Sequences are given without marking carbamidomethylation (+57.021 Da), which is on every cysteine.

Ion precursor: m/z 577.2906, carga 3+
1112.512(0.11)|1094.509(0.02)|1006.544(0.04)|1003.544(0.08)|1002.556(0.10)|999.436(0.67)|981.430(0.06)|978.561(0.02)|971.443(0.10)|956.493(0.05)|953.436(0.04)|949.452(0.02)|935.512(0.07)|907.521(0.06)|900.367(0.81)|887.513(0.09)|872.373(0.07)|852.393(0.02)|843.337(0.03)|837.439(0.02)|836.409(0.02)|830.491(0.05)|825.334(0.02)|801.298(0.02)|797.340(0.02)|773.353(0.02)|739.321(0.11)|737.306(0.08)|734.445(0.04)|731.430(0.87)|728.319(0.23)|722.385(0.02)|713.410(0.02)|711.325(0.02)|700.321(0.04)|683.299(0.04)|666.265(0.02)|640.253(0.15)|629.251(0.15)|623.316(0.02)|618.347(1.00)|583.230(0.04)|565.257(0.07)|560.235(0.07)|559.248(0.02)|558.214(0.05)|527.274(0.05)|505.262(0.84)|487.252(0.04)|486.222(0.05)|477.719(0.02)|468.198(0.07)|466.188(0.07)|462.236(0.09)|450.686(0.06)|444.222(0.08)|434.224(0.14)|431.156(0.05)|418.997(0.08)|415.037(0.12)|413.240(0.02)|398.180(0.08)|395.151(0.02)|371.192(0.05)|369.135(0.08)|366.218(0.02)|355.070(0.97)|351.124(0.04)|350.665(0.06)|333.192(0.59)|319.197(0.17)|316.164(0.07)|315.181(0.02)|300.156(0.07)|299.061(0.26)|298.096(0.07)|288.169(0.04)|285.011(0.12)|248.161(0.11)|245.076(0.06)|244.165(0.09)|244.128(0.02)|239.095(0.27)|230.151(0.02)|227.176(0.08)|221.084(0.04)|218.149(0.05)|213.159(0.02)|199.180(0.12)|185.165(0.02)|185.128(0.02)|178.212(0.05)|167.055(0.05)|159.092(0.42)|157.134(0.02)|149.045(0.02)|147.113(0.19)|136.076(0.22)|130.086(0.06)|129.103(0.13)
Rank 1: YPHCAVN(deam)GVLLADATK
Match probability: 99%
Modified residues: deamidation on N7
Formula: C76H120N20O24S
Theoretical neutral mass: 1728.8505 Da
Share of listed intensity explained: 59%
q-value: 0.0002
Identified fragments: 129.103 = y1-H2O, 130.086 = y1-NH3, 136.076 = imm Y, 147.113 = y1, 157.134 = int. LA-CO, 185.128 = int. LA, 185.165 = int. VL-CO, 199.180 = int. LL-CO, 213.159 = int. VL, 227.176 = int. LL, 230.151 = y2-H2O, 244.128 = y5-H2O 2+, 248.161 = y2, 298.096 = int. HC, 300.156 = int. LAD, 319.197 = y3, 366.218 = y7 2+, 369.135 = int. HCA, 371.192 = int. VN(deam)GV, 395.151 = int. PHC, 398.180 = b3, 413.240 = int. LLAD, 434.224 = y4, 450.686 = b8 2+, 466.188 = int. PHCA, 487.252 = y5-H2O, 505.262 = y5, 558.214 = b4, 565.257 = int. PHCAV, 618.347 = y6, 629.251 = b5, 700.321 = a6, 728.319 = b6, 731.430 = y7, 825.334 = b7-H2O, 830.491 = y8, 843.337 = b7, 872.373 = a8, 887.513 = y9, 900.367 = b8, 971.443 = a9, 981.430 = b9-H2O, 999.436 = b9, 1002.556 = y10, 1094.509 = b10-H2O, 1112.512 = b10

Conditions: Organisms in this study: Spodoptera frugiperda and Trichoplusia ni. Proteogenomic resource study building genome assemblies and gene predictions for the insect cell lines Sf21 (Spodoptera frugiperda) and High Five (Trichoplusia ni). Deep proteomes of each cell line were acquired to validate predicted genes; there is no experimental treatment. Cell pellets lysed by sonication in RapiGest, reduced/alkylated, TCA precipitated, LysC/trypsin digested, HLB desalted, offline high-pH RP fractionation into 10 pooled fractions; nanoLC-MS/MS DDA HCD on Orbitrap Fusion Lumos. Recorded for this sample: strain: High Five; material: cells; extract: tryptic peptides, high pH reversed-phase prefractionated; method: MaxQuant Andromeda peak list, HCD FTMS. The peptides come from proteins digested with trypsin. Fragments with a clear isotope pattern were recalculated as singly charged ions.